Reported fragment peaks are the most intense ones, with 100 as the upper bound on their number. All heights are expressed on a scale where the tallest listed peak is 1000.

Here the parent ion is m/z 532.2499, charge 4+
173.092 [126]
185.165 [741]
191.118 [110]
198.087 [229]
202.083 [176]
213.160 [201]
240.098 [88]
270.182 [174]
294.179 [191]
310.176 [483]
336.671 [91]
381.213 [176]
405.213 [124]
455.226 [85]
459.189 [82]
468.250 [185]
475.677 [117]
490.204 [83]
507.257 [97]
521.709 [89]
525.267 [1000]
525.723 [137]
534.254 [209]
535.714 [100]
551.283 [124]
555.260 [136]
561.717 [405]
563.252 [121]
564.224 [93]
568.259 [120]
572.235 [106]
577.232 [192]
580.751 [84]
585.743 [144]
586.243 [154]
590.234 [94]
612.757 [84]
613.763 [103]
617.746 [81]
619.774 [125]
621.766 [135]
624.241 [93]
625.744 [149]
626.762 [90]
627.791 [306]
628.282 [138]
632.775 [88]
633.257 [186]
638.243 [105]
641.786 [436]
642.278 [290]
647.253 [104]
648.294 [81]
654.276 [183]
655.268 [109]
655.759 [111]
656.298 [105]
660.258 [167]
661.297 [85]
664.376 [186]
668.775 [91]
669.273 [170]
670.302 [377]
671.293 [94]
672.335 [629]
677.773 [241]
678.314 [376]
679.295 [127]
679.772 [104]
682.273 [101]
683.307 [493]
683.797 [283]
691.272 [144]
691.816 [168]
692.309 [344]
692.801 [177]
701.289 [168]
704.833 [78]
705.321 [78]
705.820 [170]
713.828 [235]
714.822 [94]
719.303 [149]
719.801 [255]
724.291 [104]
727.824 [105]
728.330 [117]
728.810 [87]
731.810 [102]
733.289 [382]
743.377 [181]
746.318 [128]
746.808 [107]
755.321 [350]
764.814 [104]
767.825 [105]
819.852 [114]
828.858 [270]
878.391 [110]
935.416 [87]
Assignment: IVGLDQVTGMTETAFGSAYK, carrying a calcium ion in place of two protons (+37.947 Da) at an undetermined site
P(correct): 40%
Not ruled out: none in contention
Annotated peaks: [(310.176, "y2"), (381.213, "y3"), (468.250, "y4"), (525.267, "y5"), (672.335, "y6"), (336.671, "y6++"), (743.377, "y7"), (701.289, "y13++"), (213.160, "b2"), (270.182, "b3"), (507.257, "y5-H2O"), (185.165, "a2")]

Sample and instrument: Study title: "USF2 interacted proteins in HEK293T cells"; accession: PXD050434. The sample is from Homo sapiens. Recorded for this sample: strain: HEK293T; material: cells; genotype: overexpression of GFP-USF2; treatment: GFP-Trap pull-down (bait GFP-USF2); extract: GFP-Trap eluate. enzyme=trypsin. Setup: Orbitrap Exploris 240, HCD.